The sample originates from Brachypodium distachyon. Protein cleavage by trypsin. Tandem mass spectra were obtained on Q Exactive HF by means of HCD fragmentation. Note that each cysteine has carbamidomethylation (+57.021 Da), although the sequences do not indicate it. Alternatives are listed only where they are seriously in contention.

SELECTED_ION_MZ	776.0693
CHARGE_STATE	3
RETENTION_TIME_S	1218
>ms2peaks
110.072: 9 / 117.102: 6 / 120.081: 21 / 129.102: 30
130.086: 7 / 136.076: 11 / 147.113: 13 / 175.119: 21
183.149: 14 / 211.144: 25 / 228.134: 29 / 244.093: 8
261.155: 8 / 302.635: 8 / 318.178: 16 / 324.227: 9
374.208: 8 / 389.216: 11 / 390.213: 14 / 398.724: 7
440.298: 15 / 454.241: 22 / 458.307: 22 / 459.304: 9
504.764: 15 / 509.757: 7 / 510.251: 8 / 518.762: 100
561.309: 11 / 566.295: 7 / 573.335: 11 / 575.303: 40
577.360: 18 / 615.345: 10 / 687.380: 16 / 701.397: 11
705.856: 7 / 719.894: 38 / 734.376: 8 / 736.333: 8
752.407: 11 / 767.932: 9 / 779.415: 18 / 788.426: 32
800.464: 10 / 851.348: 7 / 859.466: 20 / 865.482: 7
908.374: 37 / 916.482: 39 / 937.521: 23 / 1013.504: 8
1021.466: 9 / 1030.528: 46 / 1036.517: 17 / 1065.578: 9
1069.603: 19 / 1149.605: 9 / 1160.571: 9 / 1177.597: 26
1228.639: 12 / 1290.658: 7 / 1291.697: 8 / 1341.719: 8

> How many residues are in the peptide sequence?
21 residues long.

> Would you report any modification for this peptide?
No, none to report.

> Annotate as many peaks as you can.
m/z 175.119: y1 +R
m/z 458.307: y4 +ALV
m/z 573.335: y5 +D
m/z 701.397: y6 +Q
m/z 788.426: y7 +S
m/z 859.466: y8 +A
m/z 916.482: y9 +G
m/z 1030.528: y10 +N
m/z 1177.597: y11 +F
m/z 440.298: b4
m/z 577.360: b5 +H
m/z 779.415: b7 +SD
m/z 390.213: b7^2+
m/z 454.241: b8^2+ +Q
m/z 1036.517: b9 +E
m/z 518.762: b9^2+
m/z 1149.605: b10 +L
m/z 575.303: b10^2+
m/z 705.856: b12^2+ +FN
m/z 734.376: b13^2+ +G
m/z 1013.504: y10-NH3
m/z 1160.571: y11-NH3
m/z 509.757: b9-H2O^2+
m/z 510.251: b9-NH3^2+
m/z 566.295: b10-H2O^2+
m/z 244.093: DQ internal
m/z 110.072: immonium H
m/z 120.081: immonium F

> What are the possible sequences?
- RGLLHSDQELFNGASQDALVR (confidence 0.99)

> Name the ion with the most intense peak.
The peak at m/z 518.762 is assigned to b9^2+, which represents the first 9 residues (RGLLHSDQE), charge 2+.

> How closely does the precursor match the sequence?
By calculation the m/z is 776.0681, which means an error of +1.5 ppm.

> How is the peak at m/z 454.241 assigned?
m/z 454.241 is identified as b8^2+, representing the first 8 residues (RGLLHSDQ), charge 2+.

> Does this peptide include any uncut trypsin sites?
Count: 1. Location: after R1.